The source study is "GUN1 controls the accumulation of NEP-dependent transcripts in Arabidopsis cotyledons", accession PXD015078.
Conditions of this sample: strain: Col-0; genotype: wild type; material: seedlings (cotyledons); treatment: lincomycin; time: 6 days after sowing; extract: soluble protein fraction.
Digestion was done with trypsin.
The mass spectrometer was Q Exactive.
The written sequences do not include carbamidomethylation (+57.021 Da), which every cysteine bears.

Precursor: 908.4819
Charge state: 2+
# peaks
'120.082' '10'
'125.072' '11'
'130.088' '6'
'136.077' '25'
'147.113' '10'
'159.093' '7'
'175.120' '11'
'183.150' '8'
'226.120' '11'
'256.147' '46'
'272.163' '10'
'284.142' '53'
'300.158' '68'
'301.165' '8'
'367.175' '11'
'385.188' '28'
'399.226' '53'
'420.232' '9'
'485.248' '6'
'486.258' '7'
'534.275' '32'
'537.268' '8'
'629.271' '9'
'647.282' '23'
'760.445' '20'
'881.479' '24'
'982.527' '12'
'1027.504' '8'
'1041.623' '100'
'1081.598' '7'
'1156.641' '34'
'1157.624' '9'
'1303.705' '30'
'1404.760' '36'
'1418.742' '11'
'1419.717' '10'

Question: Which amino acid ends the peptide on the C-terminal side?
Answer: Lysine, K.

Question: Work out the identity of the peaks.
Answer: 147.113 is y1 +K; 420.232 is y3 +CL; 534.275 is y4 +N; 760.445 is y6 +LL; 1041.623 is y9 +PAL; 1156.641 is y10 +D; 1303.705 is y11 +F; 1404.760 is y12 +T; 226.120 is b3 +GAP; 130.088 is y1-NH3; 385.188 is int PWT; 647.282 is int PWTFD; 120.082 is Imm-F; 159.093 is Imm-W

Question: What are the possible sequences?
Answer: GAPWTFDPALLLNCLK (high, 99%)

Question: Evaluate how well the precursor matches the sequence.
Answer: m/z calculated: 908.4767. Resulting error: +5.7 ppm.